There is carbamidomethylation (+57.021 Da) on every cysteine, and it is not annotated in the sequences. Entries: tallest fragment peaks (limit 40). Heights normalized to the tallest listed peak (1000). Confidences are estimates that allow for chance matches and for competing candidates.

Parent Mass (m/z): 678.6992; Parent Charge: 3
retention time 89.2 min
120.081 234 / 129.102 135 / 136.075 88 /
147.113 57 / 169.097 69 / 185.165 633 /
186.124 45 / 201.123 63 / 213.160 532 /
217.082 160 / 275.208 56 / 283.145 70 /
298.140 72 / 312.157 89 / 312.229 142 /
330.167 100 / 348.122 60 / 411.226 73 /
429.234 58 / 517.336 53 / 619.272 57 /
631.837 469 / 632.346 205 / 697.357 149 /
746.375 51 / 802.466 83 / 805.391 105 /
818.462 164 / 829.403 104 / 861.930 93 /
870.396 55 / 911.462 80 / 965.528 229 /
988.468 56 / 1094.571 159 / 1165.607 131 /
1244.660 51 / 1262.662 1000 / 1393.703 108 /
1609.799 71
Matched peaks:
  147.113 y(1)+ +K
  275.208 y(2)+ +K
  517.336 y(4)+ +EL
  818.462 y(7)+ +SVD
  965.528 y(8)+ +F
  1094.571 y(9)+ +E
  1165.607 y(10)+ +A
  1262.662 y(11)+ +P
  631.837 y(11)++
  1393.703 y(12)+ +M
  697.357 y(12)++
  1609.799 y(14)+ +SE
  805.391 y(14)++
  861.930 y(15)++ +L
  911.462 y(16)++ +V
  213.160 b(2)+ +LV
  312.229 b(3)+ +V
  129.102 y(1)-H2O+
  1244.660 y(11)-H2O+
  185.165 a(2)+
  169.097 internal PA
  201.123 internal LS
  217.082 internal SE
  298.140 internal PAE
  312.157 internal LSE-H2O
  330.167 internal LSE
  348.122 internal SEM
  429.234 internal VLSE
  120.081 immonium F
Top candidate: LVVLSEMPAEFSVDELKK - 0.99
Modified residues: none
Formula: C92H152N20O29S
Precursor error: +0.1 ppm
Cleavages seen: 12 of 17
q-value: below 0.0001
Measured neutral mass: 2033.076 Da

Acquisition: The analysed material came from Toxoplasma gondii ME49. Experimental condition: strain: ME49; extract: in-gel tryptic digest. Proteins were digested with trypsin. The mass spectrometer used for acquisition was Orbitrap Eclipse.